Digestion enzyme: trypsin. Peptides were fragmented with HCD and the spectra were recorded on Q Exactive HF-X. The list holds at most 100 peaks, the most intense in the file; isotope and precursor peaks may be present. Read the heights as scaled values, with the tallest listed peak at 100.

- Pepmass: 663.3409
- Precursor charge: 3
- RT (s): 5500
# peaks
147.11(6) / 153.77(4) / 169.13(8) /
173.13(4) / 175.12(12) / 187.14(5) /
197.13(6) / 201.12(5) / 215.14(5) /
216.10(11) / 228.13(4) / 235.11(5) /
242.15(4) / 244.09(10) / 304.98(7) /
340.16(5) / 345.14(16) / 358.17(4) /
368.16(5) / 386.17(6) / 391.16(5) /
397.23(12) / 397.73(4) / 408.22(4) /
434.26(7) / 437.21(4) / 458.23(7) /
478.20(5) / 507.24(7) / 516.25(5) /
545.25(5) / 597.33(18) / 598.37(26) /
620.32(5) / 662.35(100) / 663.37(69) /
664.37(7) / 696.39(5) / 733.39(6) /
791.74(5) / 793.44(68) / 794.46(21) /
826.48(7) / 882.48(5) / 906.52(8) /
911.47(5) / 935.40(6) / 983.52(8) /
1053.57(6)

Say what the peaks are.
147.11 -> y1 +K, 434.26 -> y4 +SSL, 597.33 -> y5 +Y, 696.39 -> y6 +V, 793.44 -> y7 +P, 397.23 -> y7(2+), 906.52 -> y8 +L, 216.10 -> b2 +TN, 345.14 -> b3 +E, 458.23 -> b4 +I, 545.25 -> b5 +S, 935.40 -> b8 +FDQ, 169.13 -> int. PV-28, 173.13 -> int. IS-28, 197.13 -> int. PV, 201.12 -> int. IS, 235.11 -> int. SF, 244.09 -> int. NE, 391.16 -> int. FDQ, 397.73 -> y7(2+) M+1

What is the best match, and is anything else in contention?
TNEISFDQFLPVYSSLK, 0.99

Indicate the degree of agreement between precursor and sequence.
The theoretical value, m/z 663.3386, yields a relative error of +3.5 ppm.

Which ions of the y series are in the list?
y1, y4, y5, y6, y7 and y8.

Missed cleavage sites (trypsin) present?
It has none.

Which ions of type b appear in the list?
b2, b3, b4, b5 and b8.